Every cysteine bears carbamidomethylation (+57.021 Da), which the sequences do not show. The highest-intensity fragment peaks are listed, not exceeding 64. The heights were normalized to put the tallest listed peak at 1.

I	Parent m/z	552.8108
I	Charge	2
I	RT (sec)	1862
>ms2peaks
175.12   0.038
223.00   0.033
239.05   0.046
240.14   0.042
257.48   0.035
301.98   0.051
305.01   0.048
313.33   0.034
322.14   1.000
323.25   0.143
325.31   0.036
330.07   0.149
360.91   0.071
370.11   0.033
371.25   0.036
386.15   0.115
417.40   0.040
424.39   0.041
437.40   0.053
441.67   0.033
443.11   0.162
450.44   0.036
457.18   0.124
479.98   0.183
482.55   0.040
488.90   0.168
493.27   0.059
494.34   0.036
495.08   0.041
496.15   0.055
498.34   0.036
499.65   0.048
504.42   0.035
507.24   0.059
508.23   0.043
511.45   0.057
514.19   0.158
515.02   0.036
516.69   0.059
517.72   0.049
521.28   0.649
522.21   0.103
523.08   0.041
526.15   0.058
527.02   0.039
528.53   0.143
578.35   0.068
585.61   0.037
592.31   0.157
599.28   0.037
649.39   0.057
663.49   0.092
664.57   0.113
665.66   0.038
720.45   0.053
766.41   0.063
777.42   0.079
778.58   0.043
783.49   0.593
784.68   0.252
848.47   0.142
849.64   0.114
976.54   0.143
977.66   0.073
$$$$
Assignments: y1 at 175.12, y2 at 322.14, y8-18^2 at 479.98, y8^2 at 488.90, b7-17 at 766.41, y6 at 777.42, y6 isotope at 778.58, b7 at 783.49, b7 isotope at 784.68, y7 at 848.47, y8 at 976.54, y8 isotope at 977.66
Putative peptide: KQAIQVDFR
Posterior probability: 99%
Next best: nothing close
Calculated mass: 1103.6087 Da
Precursor error: -1.5 ppm
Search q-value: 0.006
Protein: Alpha-2-macroglobulin like 1 (A2ML1, A0A8V0ZQ48)
Position in protein: 44-52
Taxon: Gallus gallus
Neutral mass: 1103.607 Da
Order not shown by the fragments: I4-D7

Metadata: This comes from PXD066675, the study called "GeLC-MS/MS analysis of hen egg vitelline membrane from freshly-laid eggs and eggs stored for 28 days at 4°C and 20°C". The sample was obtained from Gallus gallus. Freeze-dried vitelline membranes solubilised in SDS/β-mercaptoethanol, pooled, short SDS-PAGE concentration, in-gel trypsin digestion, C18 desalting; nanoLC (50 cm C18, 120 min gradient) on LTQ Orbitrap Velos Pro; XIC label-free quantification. Sample details: strain: Lohmann Tradition laying hens; material: egg vitelline membrane; time: 28 days storage; treatment: storage at 20 °C. Protein digestion was performed with trypsin. Note that the instrument was LTQ Orbitrap Velos. Fragment masses are of low resolution, good to about 0.5 m/z.